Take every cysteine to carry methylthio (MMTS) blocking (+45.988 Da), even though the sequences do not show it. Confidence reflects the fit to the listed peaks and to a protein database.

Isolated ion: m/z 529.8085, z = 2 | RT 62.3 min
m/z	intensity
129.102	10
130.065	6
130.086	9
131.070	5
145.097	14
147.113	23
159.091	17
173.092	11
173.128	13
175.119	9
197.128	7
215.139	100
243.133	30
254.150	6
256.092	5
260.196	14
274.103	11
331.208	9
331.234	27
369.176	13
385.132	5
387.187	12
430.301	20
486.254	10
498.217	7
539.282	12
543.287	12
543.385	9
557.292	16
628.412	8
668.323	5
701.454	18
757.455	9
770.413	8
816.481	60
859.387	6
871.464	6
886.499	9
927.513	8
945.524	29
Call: LEDGTIVAIK
Match probability: 99%
Mods: none
Precursor error: +0.5 ppm
Backbone bonds with an ion: 8 of 9
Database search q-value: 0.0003
Protein match: non-specific serine/threonine protein kinase (AXG93_163s1430, A0A176VCD3)
Order not fixed by the main ion series: G4-T5
Matched peaks:
- y1, 147.113
- y2, 260.196
- y3, 331.234
- y4, 430.301
- y5, 543.385
- y7, 701.454
- y8, 816.481
- y9, 945.524
- b2, 243.133
- y1-H2O, 129.102
- y1-NH3, 130.086
- y9-H2O, 927.513
- b5-H2O, 498.217
- a2, 215.139
- DGT-H2O internal, 256.092
- DGT internal, 274.103
- DGTI internal, 387.187

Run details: Sample from Marchantia polymorpha. The proteins had been digested by trypsin. The instrument was Orbitrap Exploris 480, and the fragmentation method was HCD.